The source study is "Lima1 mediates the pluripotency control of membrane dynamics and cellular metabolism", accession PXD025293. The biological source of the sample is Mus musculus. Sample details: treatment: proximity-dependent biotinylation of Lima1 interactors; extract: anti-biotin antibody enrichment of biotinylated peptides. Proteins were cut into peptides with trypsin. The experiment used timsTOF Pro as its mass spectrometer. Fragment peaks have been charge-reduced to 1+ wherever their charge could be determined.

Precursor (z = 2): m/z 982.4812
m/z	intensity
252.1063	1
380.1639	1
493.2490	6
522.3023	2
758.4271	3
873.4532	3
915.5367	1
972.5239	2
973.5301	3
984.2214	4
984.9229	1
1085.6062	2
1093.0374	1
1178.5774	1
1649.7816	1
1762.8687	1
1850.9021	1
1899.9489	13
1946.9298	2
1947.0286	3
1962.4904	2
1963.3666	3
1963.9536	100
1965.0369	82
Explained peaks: 522.3023 -> y4; 758.4271 -> y6; 873.4532 -> y7; 972.5239 -> y8; 1085.6062 -> y9; 1649.7816 -> y13; 1762.8687 -> y14; 1963.9536 -> precursor; 973.5301 -> y8+i
First choice: NSLC(+57.02)M(+15.99)AWLVDHVYAIR (90%)
Molecular formula: C87H134N24O24S2; Precursor mass error: +1.7 ppm; Precursor neutral mass: 1962.948 Da; Order taken from the database: N1-S2, C4-W7, H11-V12, Y13-R16